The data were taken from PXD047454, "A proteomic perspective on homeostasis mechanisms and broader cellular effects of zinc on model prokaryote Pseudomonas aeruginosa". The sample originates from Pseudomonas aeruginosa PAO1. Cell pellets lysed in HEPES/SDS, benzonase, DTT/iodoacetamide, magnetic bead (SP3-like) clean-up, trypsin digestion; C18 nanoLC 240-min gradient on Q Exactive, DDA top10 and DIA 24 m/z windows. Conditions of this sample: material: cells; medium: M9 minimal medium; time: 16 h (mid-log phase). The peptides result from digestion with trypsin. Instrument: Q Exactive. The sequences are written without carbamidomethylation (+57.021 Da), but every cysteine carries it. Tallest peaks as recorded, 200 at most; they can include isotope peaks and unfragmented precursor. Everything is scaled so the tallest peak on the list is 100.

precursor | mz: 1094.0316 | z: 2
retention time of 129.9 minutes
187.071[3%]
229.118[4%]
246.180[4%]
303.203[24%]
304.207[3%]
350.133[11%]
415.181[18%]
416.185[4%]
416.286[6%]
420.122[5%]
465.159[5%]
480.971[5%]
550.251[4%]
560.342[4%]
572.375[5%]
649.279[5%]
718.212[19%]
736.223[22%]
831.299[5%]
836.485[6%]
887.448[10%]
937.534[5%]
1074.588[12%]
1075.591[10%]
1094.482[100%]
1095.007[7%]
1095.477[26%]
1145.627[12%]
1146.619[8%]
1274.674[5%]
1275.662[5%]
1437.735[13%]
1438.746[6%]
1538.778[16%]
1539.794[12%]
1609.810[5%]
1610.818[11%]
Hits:
  ADIDYATYEAHTTYGVIGVK (0.99)
Modifications: none | Calculated monoisotopic mass: 2186.0532 Da | Matched intensity: 45% | Cleavages seen: 14 of 19 | Species: Pseudomonas aeruginosa | Neutral mass: 2186.049 Da
Fragment matches: {"187.07": "b(2)", "229.12": "internal DI", "246.18": "y(2)", "303.20": "y(3)", "304.21": "y(3)+i", "350.13": "internal DYA", "415.18": "b(4)", "416.19": "b(4)+i", "416.29": "y(4)", "572.38": "y(6)", "649.28": "b(6)", "836.49": "y(8)", "937.53": "y(9)", "1074.59": "y(10)", "1075.59": "y(10)+i", "1145.63": "y(11)", "1274.67": "y(12)", "1437.74": "y(13)", "1438.75": "y(13)+i", "1538.78": "y(14)", "1539.79": "y(14)+i", "1609.81": "y(15)"}